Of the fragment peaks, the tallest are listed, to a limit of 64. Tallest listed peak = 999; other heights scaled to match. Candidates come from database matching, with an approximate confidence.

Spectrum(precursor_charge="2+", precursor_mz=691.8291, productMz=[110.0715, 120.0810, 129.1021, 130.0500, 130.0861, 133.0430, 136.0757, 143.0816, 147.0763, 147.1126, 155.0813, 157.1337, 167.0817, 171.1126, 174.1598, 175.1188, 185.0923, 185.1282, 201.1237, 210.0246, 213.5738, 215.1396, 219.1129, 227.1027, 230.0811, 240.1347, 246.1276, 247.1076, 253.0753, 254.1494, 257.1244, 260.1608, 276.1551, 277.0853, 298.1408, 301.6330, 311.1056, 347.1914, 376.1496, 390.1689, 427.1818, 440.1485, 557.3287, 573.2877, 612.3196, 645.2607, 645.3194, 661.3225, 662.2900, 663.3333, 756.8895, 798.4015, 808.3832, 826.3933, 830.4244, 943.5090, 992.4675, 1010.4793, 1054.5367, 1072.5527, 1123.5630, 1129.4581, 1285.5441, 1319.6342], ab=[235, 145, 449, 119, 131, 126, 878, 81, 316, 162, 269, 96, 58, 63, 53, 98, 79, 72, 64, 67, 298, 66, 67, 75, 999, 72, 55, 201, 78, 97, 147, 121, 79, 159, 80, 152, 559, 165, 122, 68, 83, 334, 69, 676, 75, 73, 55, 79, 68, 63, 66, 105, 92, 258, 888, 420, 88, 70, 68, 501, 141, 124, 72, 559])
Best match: YM[Oxidation]ELGISPEAEK
Confidence: 99%
Next best: nothing close
PTMs: oxidation on M2; Chemical formula: C60H95N13O22S; Monoisotopic mass: 1381.6435 Da; Error: +0.1 ppm; Backbone bonds with an ion: 7 of 11; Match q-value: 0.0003; Observed mass: 1381.644 Da
Interpreted peaks: {"y1": 147.1126, "y2": 276.1551, "y3": 347.1914, "y5": 573.2877, "y8": 830.4244, "y9": 943.5090, "y10": 1072.5527, "b2": 311.1056, "b3": 440.1485, "y1-H2O": 129.1021, "y1-NH3": 130.0861, "y10-H2O": 1054.5367, "b2-CH4SO": 247.1076, "b3-CH4SO": 376.1496, "internal-PEA": 298.1408, "internal-M[Oxidation]EL": 390.1689, "internal-PEAE": 427.1818, "immonium Y": 136.0757}

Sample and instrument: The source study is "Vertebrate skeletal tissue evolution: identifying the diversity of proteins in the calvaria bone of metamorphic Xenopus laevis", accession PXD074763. The biological material was derived from Xenopus laevis. Experimental condition: material: calvaria bone (frontoparietal); time: stage NF60 (metamorphic tadpole). Proteins were proteolysed with trypsin. Note that the instrument was Q Exactive HF-X. The peak lists were processed by MaxQuant, which moves fragments of known charge to their 1+ m/z.